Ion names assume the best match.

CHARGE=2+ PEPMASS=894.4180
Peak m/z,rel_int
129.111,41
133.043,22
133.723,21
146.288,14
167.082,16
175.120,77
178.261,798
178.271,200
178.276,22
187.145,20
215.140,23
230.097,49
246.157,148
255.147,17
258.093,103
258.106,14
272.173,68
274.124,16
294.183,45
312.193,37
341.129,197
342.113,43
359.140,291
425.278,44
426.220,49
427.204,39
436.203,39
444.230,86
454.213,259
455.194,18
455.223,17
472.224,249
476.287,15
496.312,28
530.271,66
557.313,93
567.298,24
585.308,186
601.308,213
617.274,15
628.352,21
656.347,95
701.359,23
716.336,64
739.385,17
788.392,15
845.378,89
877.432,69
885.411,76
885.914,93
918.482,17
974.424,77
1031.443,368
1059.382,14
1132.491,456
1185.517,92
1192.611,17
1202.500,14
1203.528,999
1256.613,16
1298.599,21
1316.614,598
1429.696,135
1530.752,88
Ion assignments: a1 = 133.043, y1 = 175.120, TL-CO internal = 187.145, TL internal = 215.140, a2 = 230.097, y2-NH3 = 255.147, b2 = 258.093, y2 = 272.173, PTL-H2O internal = 294.183, PTL internal = 312.193, b3-H2O = 341.129, b3 = 359.140, PTLI internal = 425.278, a4 = 444.230, b4-H2O = 454.213, b4 = 472.224, PTLIA internal = 496.312, y5 = 530.271, a5 = 557.313, b5-H2O = 567.298, b5 = 585.308, y6 = 601.308, a6 = 628.352, b6 = 656.347, y7 = 716.336, b7-H2O = 739.385, y8 = 845.378, p-H2O++ = 885.411, p-H2O++ 13C = 885.914, y9 = 974.424, y10 = 1031.443, y11 = 1132.491, y12-H2O = 1185.517, y12 = 1203.528, y13-H2O = 1298.599, y13 = 1316.614, y14 = 1429.696, y15 = 1530.752
Proposed sequence: C(cam)PTLIATGEEDAGSNPR
Probability correct: 0.99
Modifications: carbamidomethylation on C1 | Molecular formula: C72H118N22O29S | Share of listed intensity explained: 76% | Backbone bonds with an ion: 13 of 16 | From protein: Probable 3-oxoadipate enol-lactone hydrolase/4-carboxymuconolactone decarboxylase protein (RHE_PF00194, Q2JZA1) | Measured neutral mass: 1786.821 Da | Residues whose order the peaks leave open: C1-P2, G13-N15

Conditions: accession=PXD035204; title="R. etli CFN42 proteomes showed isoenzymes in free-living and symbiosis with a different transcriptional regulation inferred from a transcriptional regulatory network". This sample is of Rhizobium etli CFN 42 origin. Experimental condition: strain: CFN42; material: bacteroids from root nodules; setting: symbiosis with Phaseolus vulgaris; time: 18 days post-inoculation. The sample was digested using trypsin. Instrument and fragmentation method: LTQ, HCD.